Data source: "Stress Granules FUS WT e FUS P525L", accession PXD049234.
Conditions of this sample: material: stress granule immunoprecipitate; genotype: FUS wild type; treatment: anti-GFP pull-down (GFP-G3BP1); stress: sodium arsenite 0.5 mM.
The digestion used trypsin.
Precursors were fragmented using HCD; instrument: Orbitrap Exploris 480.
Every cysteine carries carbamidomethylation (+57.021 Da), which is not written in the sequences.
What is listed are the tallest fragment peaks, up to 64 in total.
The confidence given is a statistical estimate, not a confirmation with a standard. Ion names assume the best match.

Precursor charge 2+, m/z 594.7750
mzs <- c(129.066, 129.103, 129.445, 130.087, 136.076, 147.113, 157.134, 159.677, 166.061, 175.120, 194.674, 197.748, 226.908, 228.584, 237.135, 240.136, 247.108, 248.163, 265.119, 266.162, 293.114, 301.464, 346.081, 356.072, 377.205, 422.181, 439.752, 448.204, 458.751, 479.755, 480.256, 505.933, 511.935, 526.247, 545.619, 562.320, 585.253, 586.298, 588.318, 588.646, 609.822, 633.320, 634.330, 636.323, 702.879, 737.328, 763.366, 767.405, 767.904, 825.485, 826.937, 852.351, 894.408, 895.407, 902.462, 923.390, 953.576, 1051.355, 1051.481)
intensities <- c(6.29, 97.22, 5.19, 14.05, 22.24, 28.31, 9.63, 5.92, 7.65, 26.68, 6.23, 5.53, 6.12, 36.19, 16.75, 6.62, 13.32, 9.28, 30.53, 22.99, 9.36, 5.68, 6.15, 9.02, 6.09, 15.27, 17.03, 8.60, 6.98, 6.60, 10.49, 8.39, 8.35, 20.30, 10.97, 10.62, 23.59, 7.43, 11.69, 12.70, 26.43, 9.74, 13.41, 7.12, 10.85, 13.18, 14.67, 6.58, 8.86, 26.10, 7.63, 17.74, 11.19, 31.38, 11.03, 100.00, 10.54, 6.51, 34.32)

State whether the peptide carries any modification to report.
No.

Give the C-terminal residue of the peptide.
Arginine, written R.

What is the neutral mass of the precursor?
M = (m/z − 1.00728) × 2 = 1187.535 Da.

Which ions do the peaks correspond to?
175.120 is y1, 422.181 is y3, 737.328 is y6, 852.351 is y7, 923.390 is y8, 1051.481 is y9, 526.247 is y9^2+, 266.162 is b2, 634.330 is b6-H2O

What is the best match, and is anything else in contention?
HKADSLDCSR (confidence 99%)

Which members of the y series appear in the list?
y1, y3, y6, y7, y8 and y9.